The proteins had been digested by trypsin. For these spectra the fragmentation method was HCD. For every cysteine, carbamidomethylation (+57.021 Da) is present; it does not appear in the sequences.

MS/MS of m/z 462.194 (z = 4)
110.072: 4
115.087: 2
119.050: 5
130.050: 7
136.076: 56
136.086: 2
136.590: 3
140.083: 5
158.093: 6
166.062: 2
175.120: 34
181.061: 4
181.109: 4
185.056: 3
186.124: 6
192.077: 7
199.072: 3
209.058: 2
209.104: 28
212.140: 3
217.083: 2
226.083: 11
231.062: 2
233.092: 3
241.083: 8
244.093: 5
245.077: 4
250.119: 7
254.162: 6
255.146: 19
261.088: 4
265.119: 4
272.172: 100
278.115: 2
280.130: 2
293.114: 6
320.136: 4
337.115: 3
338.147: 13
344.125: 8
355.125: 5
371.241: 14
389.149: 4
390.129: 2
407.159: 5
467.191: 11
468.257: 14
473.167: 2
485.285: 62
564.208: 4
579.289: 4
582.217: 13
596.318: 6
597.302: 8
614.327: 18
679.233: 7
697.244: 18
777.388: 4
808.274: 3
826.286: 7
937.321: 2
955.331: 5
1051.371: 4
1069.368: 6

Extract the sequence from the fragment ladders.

The precursor m/z of 462.194 at charge 4+ translates to a neutral mass of 1844.747 Da.

y ladder as read from the C-terminus, with water plus a proton (19.018) as the base:
y1 175.120: +156.102 = R
y2 272.172: +97.052 = P
y3 371.241: +99.069 = V
y4 485.285: +114.044 = N
y5 614.327: +129.042 = E
y6 777.388: +163.061 = Y
From the last y ion up to MH+: 1068.37 = a gap, left open

The b series goes from the N-terminus, and its starting value is a proton (1.007):
b2 209.104: +208.097 = maybe A + H; order not shown
b3 338.147: +129.043 = E
b4 467.191: +129.044 = E
b5 582.217: +115.026 = D
b6 697.244: +115.027 = D
b7 826.286: +129.042 = E
b8 955.331: +129.045 = E
b9 1069.368: +114.037 = N

Reading, N- to C-terminus: (208.097 Da)EEDDEENYENVPR (unresolved stretches are given as masses).

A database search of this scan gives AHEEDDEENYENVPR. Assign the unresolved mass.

AH accounts for the 208.097 gap (calc. 208.096).
The whole peptide comes to 1844.745 Da, against 1844.747 measured.

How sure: 0.99
Fragment ions: [(175.120, "y1 +R"), (272.172, "y2 +P"), (136.590, "y2 2+"), (371.241, "y3 +V"), (186.124, "y3 2+"), (485.285, "y4 +N"), (614.327, "y5 +E"), (777.388, "y6 +Y"), (209.104, "b2 +AH"), (338.147, "b3 +E"), (467.191, "b4 +E"), (582.217, "b5 +D"), (697.244, "b6 +D"), (826.286, "b7 +E"), (955.331, "b8 +E"), (1069.368, "b9 +N"), (158.093, "y1-NH3"), (254.162, "y2-H2O"), (255.146, "y2-NH3"), (468.257, "y4-NH3"), (596.318, "y5-H2O"), (597.302, "y5-NH3"), (320.136, "b3-H2O"), (564.208, "b5-H2O"), (679.233, "b6-H2O"), (808.274, "b7-H2O"), (937.321, "b8-H2O"), (1051.371, "b9-H2O"), (181.109, "a2"), (217.083, "internal ED-CO"), (226.083, "internal EN-H2O"), (231.062, "internal DD"), (244.093, "internal EN"), (245.077, "internal ED"), (250.119, "internal NY-CO"), (265.119, "internal YE-CO"), (278.115, "internal NY"), (293.114, "internal YE"), (389.149, "internal ENY-H2O"), (407.159, "internal ENY"), (110.072, "imm H"), (136.076, "imm Y")]